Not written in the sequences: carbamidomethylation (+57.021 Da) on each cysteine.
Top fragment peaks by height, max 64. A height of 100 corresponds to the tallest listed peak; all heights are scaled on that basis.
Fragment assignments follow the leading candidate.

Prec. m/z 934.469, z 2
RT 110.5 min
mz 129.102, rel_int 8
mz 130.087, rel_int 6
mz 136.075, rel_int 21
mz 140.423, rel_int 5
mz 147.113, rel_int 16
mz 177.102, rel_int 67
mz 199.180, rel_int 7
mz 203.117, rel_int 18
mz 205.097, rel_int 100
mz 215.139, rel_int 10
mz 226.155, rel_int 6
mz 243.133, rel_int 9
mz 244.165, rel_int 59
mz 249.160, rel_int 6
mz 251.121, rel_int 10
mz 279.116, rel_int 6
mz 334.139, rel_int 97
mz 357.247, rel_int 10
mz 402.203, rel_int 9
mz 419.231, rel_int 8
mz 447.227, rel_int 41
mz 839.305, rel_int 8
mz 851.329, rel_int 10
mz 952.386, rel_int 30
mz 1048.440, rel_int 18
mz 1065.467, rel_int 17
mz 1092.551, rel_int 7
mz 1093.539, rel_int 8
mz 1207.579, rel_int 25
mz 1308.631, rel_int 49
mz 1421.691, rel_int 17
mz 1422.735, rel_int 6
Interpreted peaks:
| m/z | ion |
|---|---|
| 147.113 | y1+ +K |
| 244.165 | y2+ +P |
| 357.247 | y3+ +L |
| 1092.551 | y9+ |
| 1207.579 | y10+ +D |
| 1308.631 | y11+ +T |
| 205.097 | b2+ +GF |
| 334.139 | b3+ +E |
| 447.227 | b4+ +L |
| 129.102 | y1-H2O+ |
| 130.087 | y1-NH3+ |
| 226.155 | y2-H2O+ |
| 177.102 | a2+ |
| 419.231 | a4+ |
| 215.139 | internal-IT |
| 243.133 | internal-EL |
| 136.075 | immonium Y |
Peptide matches:
1) GFELITDYTDENLLPK 99%
Mods: none
Monoisotopic mass: 1866.9251 Da
Share of listed intensity explained: 76%
Bond coverage: 9 of 15
Residues the ladder does not order: G1-F2, Y8-L13

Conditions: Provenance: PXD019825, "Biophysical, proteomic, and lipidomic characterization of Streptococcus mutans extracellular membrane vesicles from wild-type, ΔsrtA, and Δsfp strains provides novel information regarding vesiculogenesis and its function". Species: Streptococcus mutans serotype C. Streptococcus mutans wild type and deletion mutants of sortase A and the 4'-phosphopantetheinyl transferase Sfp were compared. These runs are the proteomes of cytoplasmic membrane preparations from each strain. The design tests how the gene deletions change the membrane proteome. Experimental condition: material: cytoplasmic membrane; medium: Terleckyj defined medium; genotype: sfp deletion. Digest: trypsin. Mass spectrometer used: Q Exactive HF.